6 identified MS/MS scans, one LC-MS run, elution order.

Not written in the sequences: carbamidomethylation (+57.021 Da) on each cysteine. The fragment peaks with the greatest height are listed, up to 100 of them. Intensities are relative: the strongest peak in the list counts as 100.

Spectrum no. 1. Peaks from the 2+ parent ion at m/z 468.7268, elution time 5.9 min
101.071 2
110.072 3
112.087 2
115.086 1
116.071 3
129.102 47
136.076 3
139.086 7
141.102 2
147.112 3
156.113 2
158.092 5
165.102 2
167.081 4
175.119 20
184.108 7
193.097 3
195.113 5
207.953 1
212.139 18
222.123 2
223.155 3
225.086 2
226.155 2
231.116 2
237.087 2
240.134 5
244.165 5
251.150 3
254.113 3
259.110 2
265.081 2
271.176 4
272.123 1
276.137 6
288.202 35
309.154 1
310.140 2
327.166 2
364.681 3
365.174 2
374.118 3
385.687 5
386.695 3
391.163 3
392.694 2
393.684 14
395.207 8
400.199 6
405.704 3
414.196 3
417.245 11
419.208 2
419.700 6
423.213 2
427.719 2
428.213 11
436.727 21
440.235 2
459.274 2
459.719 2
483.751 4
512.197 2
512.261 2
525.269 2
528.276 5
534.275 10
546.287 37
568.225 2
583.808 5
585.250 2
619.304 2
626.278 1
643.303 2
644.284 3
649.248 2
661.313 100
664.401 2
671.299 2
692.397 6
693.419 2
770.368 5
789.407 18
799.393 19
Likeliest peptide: M[Oxidation]KDEELR
Est. probability: 99%
Theoretical neutral mass: 935.4382 Da | Neutral mass: 935.439 Da
Fragment annotation:
- imm. R-NH3, 112.09
- y1-NH3, 158.09
- y1, 175.12
- b2-CH4SO, 212.14
- b2-NH3, 259.11
- y2-NH3, 271.18
- b2, 276.14
- y2, 288.20
- b3-CH4SO, 327.17
- int DEE, 374.12
- y6-NH3++, 386.70
- b3, 391.16
- y6++, 395.21
- y3, 417.25
- precursor-CH4SO++, 436.73
- precursor-H2O++, 459.72
- y4-H2O, 528.28
- y4, 546.29
- b5-CH4SO, 585.25
- y5-H2O, 643.30
- y5-NH3, 644.28
- b5, 649.25
- y5, 661.31
- y6, 789.41

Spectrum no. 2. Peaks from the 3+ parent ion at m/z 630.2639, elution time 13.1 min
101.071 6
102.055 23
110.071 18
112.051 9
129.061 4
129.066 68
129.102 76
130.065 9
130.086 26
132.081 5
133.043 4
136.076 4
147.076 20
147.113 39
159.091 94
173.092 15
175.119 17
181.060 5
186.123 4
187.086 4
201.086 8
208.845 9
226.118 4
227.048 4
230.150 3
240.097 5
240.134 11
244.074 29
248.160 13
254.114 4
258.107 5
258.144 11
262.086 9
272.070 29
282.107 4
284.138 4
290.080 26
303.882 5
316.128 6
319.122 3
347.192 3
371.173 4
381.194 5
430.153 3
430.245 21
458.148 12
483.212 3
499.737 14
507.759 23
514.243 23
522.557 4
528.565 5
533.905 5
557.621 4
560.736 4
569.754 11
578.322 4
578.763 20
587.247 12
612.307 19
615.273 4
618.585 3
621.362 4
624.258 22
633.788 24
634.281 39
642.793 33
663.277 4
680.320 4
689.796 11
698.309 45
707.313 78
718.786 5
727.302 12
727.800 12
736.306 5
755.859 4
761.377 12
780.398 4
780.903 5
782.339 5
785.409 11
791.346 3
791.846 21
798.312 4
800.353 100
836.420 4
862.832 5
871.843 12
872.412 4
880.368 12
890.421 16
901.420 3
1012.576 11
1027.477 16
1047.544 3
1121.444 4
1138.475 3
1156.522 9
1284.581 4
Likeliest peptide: ECWEQEHEEREAEK
Est. probability: 99%
Theoretical neutral mass: 1887.7694 Da | Neutral mass: 1887.770 Da
Fragment annotation:
- imm. Q, 101.07
- a1, 102.06
- imm. H, 110.07
- y1-H2O, 129.10
- y1-NH3, 130.09
- imm. C(cam), 133.04
- y1, 147.11
- imm. W, 159.09
- int EA-CO, 173.09
- int EA, 201.09
- int EQ-H2O, 240.10
- int EQ, 258.11
- y2-H2O, 258.14
- a2, 262.09
- b2-H2O, 272.07
- b2, 290.08
- int WE, 316.13
- y3, 347.19
- y6++, 381.19
- b3-H2O, 458.15
- y8++, 514.24
- y12+++, 533.91
- y9-H2O++, 569.75
- y9++, 578.76
- y13+++, 587.25
- precursor-H2O+++, 624.26
- y10-H2O++, 633.79
- y10-NH3++, 634.28
- y10++, 642.79
- y11-H2O++, 698.31
- y11++, 707.31
- y6, 761.38
- y12-H2O++, 791.35
- y12-NH3++, 791.85
- b12-H2O++, 798.31
- y12++, 800.35
- b13-H2O++, 862.83
- b13++, 871.84
- y7-H2O, 872.41
- y13++, 880.37
- y7, 890.42
- y8, 1027.48
- y9, 1156.52
- y10, 1284.58

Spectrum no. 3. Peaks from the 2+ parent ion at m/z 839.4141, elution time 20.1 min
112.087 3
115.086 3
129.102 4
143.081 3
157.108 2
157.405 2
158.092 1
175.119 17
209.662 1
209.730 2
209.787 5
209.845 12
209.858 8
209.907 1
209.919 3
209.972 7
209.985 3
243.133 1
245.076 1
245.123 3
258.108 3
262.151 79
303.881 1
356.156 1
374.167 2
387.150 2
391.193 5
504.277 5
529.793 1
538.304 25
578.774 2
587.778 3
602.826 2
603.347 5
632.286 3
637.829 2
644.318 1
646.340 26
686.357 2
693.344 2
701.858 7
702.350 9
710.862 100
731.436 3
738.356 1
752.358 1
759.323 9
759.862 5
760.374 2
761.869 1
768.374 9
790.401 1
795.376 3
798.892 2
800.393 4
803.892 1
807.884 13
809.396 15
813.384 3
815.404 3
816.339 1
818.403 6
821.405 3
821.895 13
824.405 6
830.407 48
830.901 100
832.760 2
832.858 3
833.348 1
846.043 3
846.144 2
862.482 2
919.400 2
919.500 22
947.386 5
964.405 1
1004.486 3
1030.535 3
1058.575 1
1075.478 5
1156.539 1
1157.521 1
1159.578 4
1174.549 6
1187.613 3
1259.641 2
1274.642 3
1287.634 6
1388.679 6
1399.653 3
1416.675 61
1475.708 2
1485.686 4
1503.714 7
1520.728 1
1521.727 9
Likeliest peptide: AADESERGMKVIESR
Est. probability: 99%
Theoretical neutral mass: 1676.8152 Da | Neutral mass: 1676.814 Da
Fragment annotation:
- imm. R-NH3, 112.09
- a2, 115.09
- b2, 143.08
- y1-H2O, 157.11
- y1-NH3, 158.09
- y1, 175.12
- int IE, 243.13
- int DE, 245.08
- y2-NH3, 245.12
- b3, 258.11
- y2, 262.15
- y3-NH3, 374.17
- b4, 387.15
- y3, 391.19
- y4, 504.28
- y9-NH3++, 529.79
- y9++, 538.30
- b11-H2O++, 578.77
- b11++, 587.78
- y10++, 602.83
- y5, 603.35
- y11-NH3++, 637.83
- b12++, 644.32
- y11++, 646.34
- y12-H2O++, 701.86
- y12-NH3++, 702.35
- y12++, 710.86
- y6, 731.44
- b14++, 752.36
- b7, 759.32
- y13-NH3++, 759.86
- y13++, 768.37
- y14-NH3++, 795.38
- y14++, 803.89
- b8, 816.34
- precursor-H2O++, 830.41
- precursor-NH3++, 830.90
- y7, 862.48
- y8, 919.50
- b9, 947.39
- y9-NH3, 1058.58
- b10, 1075.48
- b11-H2O, 1156.54
- b11-NH3, 1157.52
- b11, 1174.55
- y10-NH3, 1187.61
- a12, 1259.64
- y11-NH3, 1274.64
- b12, 1287.63
- a13, 1388.68
- b13-NH3, 1399.65
- b13, 1416.68
- a14, 1475.71
- b14-H2O, 1485.69
- b14, 1503.71

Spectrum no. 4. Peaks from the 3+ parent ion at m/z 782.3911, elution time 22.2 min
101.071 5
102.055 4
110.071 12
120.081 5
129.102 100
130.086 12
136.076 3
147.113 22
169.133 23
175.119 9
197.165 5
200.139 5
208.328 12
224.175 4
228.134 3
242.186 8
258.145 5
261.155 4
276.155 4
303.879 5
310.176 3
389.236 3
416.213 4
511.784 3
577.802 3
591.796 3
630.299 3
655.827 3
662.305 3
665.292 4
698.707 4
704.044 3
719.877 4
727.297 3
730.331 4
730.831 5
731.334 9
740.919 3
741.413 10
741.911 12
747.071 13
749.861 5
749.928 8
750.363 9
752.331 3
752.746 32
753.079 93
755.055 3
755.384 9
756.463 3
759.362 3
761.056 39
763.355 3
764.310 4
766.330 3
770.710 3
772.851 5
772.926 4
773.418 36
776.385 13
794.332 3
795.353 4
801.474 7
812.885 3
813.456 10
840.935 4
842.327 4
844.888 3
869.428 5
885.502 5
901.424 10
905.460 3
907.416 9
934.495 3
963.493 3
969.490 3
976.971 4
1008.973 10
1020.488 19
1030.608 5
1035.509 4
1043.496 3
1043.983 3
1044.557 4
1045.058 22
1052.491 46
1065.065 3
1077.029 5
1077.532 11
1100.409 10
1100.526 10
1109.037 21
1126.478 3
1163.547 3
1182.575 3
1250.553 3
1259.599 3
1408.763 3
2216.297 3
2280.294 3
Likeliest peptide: KLSSQLVEHCQKLEEQM[Oxidation]NK
Est. probability: 99%
Theoretical neutral mass: 2344.1515 Da | Neutral mass: 2344.151 Da
Fragment annotation:
- imm. Q, 101.07
- imm. E, 102.06
- imm. H, 110.07
- y1-H2O, 129.10
- y1-NH3, 130.09
- y1, 147.11
- b2-H2O, 224.18
- b2, 242.19
- y2, 261.16
- int LSSQ, 416.21
- b9++, 511.78
- b10++, 591.80
- b11++, 655.83
- y10++, 662.31
- y5, 665.29
- b12++, 719.88
- y6-CH4SO, 730.33
- y11++, 730.83
- y11++ M+1, 731.33
- b7, 756.46
- precursor-CH4SO+++, 761.06
- y12-CH4SO++, 763.36
- precursor-H2O+++, 776.39
- y6, 794.33
- y12++, 795.35
- y13-CH4SO++, 812.89
- b14++, 840.94
- y13++, 844.89
- y14-CH4SO++, 869.43
- b8, 885.50
- y14++, 901.42
- b15++, 905.46
- y7, 907.42
- b16++, 969.49
- y16-CH4SO++, 976.97
- y16++, 1008.97
- y17-CH4SO++, 1020.49
- y8, 1035.51
- y17-H2O++, 1043.50
- y17-NH3++, 1043.98
- y17++, 1052.49
- y18-CH4SO++, 1077.03
- y18-CH4SO++ M+1, 1077.53
- y18-NH3++, 1100.53
- y18++, 1109.04
- y10-CH4SO, 1259.60

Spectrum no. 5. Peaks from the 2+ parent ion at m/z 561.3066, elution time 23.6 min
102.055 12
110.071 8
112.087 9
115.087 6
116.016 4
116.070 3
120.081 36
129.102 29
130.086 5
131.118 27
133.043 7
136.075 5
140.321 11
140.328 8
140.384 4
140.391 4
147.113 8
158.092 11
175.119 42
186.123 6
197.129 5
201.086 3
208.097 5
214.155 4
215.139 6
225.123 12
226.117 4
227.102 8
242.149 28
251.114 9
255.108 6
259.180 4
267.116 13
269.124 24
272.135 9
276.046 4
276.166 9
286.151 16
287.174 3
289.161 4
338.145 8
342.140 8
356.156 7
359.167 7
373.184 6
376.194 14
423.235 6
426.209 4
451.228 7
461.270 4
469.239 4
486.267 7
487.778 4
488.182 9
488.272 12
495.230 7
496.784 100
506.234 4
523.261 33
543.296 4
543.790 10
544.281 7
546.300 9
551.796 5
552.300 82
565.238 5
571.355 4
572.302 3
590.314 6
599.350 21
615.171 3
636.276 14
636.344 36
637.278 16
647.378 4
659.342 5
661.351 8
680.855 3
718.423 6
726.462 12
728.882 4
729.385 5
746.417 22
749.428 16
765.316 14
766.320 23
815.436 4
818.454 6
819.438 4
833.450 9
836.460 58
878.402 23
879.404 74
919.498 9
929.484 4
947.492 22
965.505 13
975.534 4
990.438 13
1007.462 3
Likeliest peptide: ERSILFSNR
Est. probability: 99%
Theoretical neutral mass: 1120.5989 Da | Neutral mass: 1120.599 Da
Fragment annotation:
- a1, 102.06
- imm. R-NH3, 112.09
- imm. F, 120.08
- y1-NH3, 158.09
- y1, 175.12
- b2-NH3, 269.12
- y2-NH3, 272.14
- b2, 286.15
- y2, 289.16
- b3-NH3, 356.16
- y3-NH3, 359.17
- b3, 373.18
- y3, 376.19
- b4-NH3, 469.24
- b4, 486.27
- y8-H2O++, 487.78
- y8-NH3++, 488.27
- y8++, 496.78
- y4-NH3, 506.23
- y4, 523.26
- precursor-H2O++, 552.30
- a5, 571.36
- b5, 599.35
- y5, 636.34
- a6, 718.42
- b6-NH3, 729.39
- b6, 746.42
- y6, 749.43
- b7-H2O, 815.44
- y7-H2O, 818.45
- y7-NH3, 819.44
- b7, 833.45
- y7, 836.46
- a8, 919.50
- b8-H2O, 929.48
- b8, 947.49
- y8-NH3, 975.53

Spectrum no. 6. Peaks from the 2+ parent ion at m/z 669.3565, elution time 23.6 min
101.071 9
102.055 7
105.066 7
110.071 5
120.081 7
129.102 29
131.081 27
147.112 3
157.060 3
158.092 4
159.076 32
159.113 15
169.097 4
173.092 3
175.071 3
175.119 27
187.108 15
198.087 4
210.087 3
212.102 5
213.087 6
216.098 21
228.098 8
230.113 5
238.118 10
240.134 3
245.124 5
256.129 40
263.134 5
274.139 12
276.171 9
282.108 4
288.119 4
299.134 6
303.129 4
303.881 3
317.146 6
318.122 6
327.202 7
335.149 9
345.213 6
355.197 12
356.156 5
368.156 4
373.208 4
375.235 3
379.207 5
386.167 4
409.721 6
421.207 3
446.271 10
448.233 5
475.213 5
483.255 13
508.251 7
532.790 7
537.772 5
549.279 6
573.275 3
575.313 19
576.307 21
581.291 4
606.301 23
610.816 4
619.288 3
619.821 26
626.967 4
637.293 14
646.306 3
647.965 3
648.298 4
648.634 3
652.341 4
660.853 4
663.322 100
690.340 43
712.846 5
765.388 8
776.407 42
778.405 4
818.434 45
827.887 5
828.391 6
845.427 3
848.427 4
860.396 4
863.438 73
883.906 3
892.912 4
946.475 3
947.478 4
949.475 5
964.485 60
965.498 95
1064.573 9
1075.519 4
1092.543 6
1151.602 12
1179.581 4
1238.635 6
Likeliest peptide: VSSVFKDEATVR
Est. probability: 99%
Theoretical neutral mass: 1336.6987 Da | Neutral mass: 1336.698 Da
Fragment annotation:
- imm. E, 102.06
- imm. F, 120.08
- y1-NH3, 158.09
- a2, 159.11
- b2-H2O, 169.10
- y1, 175.12
- b2, 187.11
- b3-H2O, 256.13
- b3, 274.14
- a4, 345.21
- b4-H2O, 355.20
- b4, 373.21
- y3, 375.24
- y7++, 409.72
- int SSVF, 421.21
- y4, 446.27
- y8++, 483.26
- y9++, 532.79
- y5, 575.31
- y10++, 576.31
- y11-H2O++, 610.82
- y11++, 619.82
- y6, 690.34
- y7, 818.43
- y8, 965.50
- y9, 1064.57
- y10, 1151.60
- y11, 1238.64
Looks chimeric with: ASSQTSLGGTICR (2+), giving b2 159.08, y2 335.15, y3 448.23, b5 475.21, y4 549.28, y5 606.30, y6 663.32, y7 776.41, y8 863.44, y9 964.49, y10 1092.54, y11 1179.58

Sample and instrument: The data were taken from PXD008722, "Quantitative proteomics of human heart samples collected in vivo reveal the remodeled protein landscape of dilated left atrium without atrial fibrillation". organism=Homo sapiens. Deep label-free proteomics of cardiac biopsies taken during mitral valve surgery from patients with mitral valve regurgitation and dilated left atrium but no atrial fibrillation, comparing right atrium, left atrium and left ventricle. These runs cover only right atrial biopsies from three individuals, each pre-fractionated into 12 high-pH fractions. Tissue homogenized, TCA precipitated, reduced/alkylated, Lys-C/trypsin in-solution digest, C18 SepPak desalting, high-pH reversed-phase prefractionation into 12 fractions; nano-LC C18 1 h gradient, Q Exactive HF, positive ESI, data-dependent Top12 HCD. Recorded for this sample: material: right atrium biopsy; clinical group: mitral valve regurgitation; fraction: 4. The digest was prepared with trypsin. Note that fragmentation was by HCD.